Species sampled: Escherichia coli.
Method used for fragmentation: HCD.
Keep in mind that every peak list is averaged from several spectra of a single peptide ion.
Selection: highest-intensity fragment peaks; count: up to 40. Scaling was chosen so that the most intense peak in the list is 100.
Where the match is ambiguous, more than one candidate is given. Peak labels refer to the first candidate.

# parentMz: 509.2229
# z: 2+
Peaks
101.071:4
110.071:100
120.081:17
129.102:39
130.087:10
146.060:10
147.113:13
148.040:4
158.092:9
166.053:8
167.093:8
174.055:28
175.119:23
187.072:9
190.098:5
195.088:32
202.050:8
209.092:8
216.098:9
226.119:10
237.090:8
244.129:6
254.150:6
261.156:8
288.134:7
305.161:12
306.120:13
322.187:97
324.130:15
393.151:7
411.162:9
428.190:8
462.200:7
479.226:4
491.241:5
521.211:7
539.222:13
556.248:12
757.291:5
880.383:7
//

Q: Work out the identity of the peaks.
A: y1 at 147.11 | y2 at 261.16 | y3 at 479.23 | y7 at 880.38 | b2 at 195.09 | b3 at 324.13 | b4 at 411.16 | b5 at 539.22 | b6 at 757.29 | y1-18 at 129.10 | y1-17 at 130.09 | y2-17 at 244.13 | y3-17 at 462.20 | b3-18 at 306.12 | b4-18 at 393.15 | b5-18 at 521.21 | a2 at 167.09 | internal GE at 187.07 | internal SQ at 216.10 | immonium Q at 101.07 | immonium H at 110.07

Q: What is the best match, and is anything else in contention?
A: {"HGESQW(+31.99)NK": 0.99}

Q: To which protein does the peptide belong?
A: 2,3-bisphosphoglycerate-dependent phosphoglycerate mutase (gpmA, P62707), residues 11 to 18.

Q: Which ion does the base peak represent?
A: Assignment for m/z 110.071: immonium H, i.e. the immonium ion of histidine.

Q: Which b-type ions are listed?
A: b2, b3, b4, b5 and b6.

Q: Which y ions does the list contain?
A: y1, y2, y3 and y7.